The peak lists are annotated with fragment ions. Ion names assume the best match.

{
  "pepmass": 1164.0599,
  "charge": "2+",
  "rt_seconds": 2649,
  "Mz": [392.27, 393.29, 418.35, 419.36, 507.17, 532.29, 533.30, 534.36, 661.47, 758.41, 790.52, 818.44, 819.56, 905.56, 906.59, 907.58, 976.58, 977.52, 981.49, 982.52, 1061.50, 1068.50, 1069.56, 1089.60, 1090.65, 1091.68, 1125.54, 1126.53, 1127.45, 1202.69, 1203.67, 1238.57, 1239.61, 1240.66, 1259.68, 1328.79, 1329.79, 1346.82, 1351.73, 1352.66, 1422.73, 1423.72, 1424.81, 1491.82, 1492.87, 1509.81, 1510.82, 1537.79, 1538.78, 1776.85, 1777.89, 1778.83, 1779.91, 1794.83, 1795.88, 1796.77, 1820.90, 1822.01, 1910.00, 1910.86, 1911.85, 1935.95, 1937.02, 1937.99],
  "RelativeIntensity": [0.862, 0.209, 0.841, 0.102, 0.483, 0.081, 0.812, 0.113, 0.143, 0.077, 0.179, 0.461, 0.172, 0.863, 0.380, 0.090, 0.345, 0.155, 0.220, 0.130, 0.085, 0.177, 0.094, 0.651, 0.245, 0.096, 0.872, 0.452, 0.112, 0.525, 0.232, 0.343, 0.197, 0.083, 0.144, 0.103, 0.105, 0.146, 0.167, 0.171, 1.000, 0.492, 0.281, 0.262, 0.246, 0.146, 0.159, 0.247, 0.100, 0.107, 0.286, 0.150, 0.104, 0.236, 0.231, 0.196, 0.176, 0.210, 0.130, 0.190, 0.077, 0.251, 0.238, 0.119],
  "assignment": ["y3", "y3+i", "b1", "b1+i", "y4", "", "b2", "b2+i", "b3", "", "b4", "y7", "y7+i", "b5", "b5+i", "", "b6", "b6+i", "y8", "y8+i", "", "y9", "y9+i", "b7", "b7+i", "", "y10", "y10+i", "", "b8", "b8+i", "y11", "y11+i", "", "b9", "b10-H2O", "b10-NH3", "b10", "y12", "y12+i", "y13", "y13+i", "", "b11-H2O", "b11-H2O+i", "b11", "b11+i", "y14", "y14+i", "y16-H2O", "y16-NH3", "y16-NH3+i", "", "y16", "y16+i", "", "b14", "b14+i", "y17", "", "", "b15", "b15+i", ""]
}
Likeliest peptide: (itraq8)-LDQEDALLGSYPVDDGC(cam)R - 0.99
Mods: an iTRAQ 8-plex tag on the N-terminus and carbamidomethylation on C17
Formula: C91[13C]7H155N26[15N]O36S
Precursor error: -0.1 ppm
Intensity explained: 91%
Protein match: Tubulin-folding cofactor B (Tbcb, Q1RP74)
Order not fixed by the main ion series: P12-D14, G16-R18

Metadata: The sample under study is from Rattus rattus. Experimental condition: material: INS-1E insulinoma cells; strain: INS-1E. The digest was prepared with trypsin. Instrument = LTQ Orbitrap Velos; fragmentation = CID. Fragment tolerance: 0.5 m/z.